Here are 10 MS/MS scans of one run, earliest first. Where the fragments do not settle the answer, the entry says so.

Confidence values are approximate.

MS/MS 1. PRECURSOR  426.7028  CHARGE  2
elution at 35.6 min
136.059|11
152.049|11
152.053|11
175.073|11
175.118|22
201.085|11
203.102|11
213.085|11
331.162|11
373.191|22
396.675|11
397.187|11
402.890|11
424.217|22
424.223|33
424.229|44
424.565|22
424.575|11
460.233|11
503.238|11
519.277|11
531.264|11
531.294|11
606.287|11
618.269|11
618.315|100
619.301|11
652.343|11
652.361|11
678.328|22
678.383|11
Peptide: unassigned

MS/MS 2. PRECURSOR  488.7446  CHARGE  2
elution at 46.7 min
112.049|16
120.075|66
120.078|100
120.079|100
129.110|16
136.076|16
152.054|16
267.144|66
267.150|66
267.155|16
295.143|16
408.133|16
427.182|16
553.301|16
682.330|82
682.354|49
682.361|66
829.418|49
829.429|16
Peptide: FFEDYKK
Confidence in the match: 50%
Other candidates: none found
Peak annotations:
112.049|16 "?"
120.075|66 "?"
120.078|100 "?"
120.079|100 "immonium F"
129.110|16 "?"
136.076|16 "immonium Y"
152.054|16 "?"
267.144|66 "?"
267.150|66 "a2"
267.155|16 "?"
295.143|16 "b2"
408.133|16 "?"
427.182|16 "?"
553.301|16 "y4"
682.330|82 "y5"
682.354|49 "?"
682.361|66 "?"
829.418|49 "y6"
829.429|16 "?"

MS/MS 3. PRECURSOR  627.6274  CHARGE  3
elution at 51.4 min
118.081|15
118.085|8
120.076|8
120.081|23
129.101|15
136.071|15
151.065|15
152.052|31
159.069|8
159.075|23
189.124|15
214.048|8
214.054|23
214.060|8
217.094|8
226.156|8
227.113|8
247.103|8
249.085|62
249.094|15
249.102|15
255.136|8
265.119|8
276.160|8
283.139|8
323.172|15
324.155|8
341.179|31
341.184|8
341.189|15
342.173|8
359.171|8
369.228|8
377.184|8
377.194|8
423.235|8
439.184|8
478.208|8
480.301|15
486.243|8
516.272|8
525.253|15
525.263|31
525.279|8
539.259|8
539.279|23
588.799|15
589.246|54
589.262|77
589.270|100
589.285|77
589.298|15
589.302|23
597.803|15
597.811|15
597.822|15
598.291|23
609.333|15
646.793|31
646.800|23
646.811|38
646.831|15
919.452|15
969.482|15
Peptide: TM(+15.99)KPDPKGS(+79.97)KEYFSAV
Confidence in the match: 50%
Other candidates: TM(+15.99)KPDPKGSKEYFS(+79.97)AV, probability 30%
Too few site-determining ions to place the modification firmly.
Peak annotations, taking the likeliest candidate:
118.081|15 "?"
118.085|8 "y1"
120.076|8 "?"
120.081|23 "immonium F"
129.101|15 "?"
136.071|15 "?"
151.065|15 "?"
152.052|31 "?"
159.069|8 "?"
159.075|23 "?"
189.124|15 "y2"
214.048|8 "?"
214.054|23 "?"
214.060|8 "?"
217.094|8 "?"
226.156|8 "?"
227.113|8 "?"
247.103|8 "?"
249.085|62 "?"
249.094|15 "b2"
249.102|15 "?"
255.136|8 "?"
265.119|8 "?"
276.160|8 "y3"
283.139|8 "?"
323.172|15 "?"
324.155|8 "?"
341.179|31 "?"
341.184|8 "int. KPD"
341.189|15 "?"
342.173|8 "?"
359.171|8 "b3-H2O"
369.228|8 "?"
377.184|8 "b3"
377.194|8 "?"
423.235|8 "?"
439.184|8 "?"
478.208|8 "?"
480.301|15 "?"
486.243|8 "?"
516.272|8 "?"
525.253|15 "?"
525.263|31 "?"
525.279|8 "?"
539.259|8 "?"
539.279|23 "?"
588.799|15 "?"
589.246|54 "?"
589.262|77 "b5"
589.270|100 "y10-H2O++"
589.285|77 "?"
589.298|15 "?"
589.302|23 "?"
597.803|15 "?"
597.811|15 "y11-H3PO4++"
597.822|15 "?"
598.291|23 "?"
609.333|15 "?"
646.793|31 "?"
646.800|23 "y11++"
646.811|38 "?"
646.831|15 "?"
919.452|15 "?"
969.482|15 "y9-H3PO4"

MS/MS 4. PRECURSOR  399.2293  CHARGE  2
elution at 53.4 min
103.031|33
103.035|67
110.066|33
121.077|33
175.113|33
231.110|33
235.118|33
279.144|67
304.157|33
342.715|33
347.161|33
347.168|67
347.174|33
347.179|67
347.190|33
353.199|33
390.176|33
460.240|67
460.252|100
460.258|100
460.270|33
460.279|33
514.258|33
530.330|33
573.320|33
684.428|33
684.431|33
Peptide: no reliable match

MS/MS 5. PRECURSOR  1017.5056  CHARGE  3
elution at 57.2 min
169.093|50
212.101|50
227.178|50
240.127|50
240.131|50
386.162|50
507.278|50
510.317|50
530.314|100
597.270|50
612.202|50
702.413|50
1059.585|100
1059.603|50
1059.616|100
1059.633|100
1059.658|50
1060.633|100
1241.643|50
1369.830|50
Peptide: not identified

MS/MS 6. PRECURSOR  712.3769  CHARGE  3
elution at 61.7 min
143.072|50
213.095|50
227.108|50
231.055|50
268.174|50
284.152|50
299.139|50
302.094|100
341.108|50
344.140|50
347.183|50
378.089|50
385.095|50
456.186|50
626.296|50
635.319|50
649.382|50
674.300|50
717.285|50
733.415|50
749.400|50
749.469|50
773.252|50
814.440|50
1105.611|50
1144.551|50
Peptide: no peptide assigned

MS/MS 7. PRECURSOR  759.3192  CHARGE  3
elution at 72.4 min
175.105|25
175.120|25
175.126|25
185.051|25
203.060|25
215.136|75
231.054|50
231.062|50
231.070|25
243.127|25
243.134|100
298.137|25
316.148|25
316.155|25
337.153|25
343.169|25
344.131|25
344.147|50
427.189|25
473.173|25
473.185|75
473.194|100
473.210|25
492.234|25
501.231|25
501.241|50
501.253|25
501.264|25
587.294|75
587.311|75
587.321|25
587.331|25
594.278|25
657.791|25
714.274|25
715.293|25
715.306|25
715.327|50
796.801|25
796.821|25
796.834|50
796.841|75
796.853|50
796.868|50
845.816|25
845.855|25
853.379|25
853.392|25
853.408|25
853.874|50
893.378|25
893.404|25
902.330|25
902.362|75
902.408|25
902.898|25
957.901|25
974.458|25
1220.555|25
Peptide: DDLELYDS(+79.97)EDEREPWER
Confidence in the match: 95%
Other candidates: none found
Bonds covered: 7 of 16
Peak annotations:
175.105|25 "?"
175.120|25 "y1"
175.126|25 "?"
185.051|25 "?"
203.060|25 "?"
215.136|75 "?"
231.054|50 "?"
231.062|50 "b2"
231.070|25 "?"
243.127|25 "?"
243.134|100 "?"
298.137|25 "?"
316.148|25 "a3"
316.155|25 "?"
337.153|25 "?"
343.169|25 "?"
344.131|25 "?"
344.147|50 "b3"
427.189|25 "?"
473.173|25 "?"
473.185|75 "b4"
473.194|100 "?"
473.210|25 "y3-NH3"
492.234|25 "y7-H2O++"
501.231|25 "?"
501.241|50 "y7++"
501.253|25 "?"
501.264|25 "?"
587.294|75 "y4"
587.311|75 "?"
587.321|25 "?"
587.331|25 "?"
594.278|25 "?"
657.791|25 "y10-H3PO4++"
714.274|25 "?"
715.293|25 "?"
715.306|25 "y11-H3PO4++"
715.327|50 "?"
796.801|25 "?"
796.821|25 "?"
796.834|50 "y12-H3PO4++"
796.841|75 "?"
796.853|50 "?"
796.868|50 "?"
845.816|25 "y12++"
845.855|25 "?"
853.379|25 "y13-H3PO4++"
853.392|25 "?"
853.408|25 "?"
853.874|50 "y13-H3PO4++ 13C"
893.378|25 "?"
893.404|25 "?"
902.330|25 "?"
902.362|75 "y13++"
902.408|25 "?"
902.898|25 "?"
957.901|25 "?"
974.458|25 "y15-H3PO4++"
1220.555|25 "?"

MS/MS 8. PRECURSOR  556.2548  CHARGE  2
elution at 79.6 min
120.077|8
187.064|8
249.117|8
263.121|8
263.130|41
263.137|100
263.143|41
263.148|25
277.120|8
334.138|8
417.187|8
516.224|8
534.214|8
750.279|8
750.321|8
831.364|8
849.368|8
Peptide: unassigned

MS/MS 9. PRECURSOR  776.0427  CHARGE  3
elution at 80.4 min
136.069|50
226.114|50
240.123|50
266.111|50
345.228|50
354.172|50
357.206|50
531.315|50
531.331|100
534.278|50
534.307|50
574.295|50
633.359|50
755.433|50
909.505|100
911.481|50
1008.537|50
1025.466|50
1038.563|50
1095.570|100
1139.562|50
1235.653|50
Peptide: no confident match

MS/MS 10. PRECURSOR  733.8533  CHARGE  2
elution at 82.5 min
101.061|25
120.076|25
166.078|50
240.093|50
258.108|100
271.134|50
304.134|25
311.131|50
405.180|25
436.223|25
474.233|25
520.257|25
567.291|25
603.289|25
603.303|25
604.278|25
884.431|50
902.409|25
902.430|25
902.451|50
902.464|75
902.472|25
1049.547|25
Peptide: unassigned

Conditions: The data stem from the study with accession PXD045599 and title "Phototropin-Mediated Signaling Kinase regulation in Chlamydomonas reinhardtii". The analysed material came from Chlamydomonas reinhardtii. The protease here was trypsin. Instrument: TripleTOF 5600.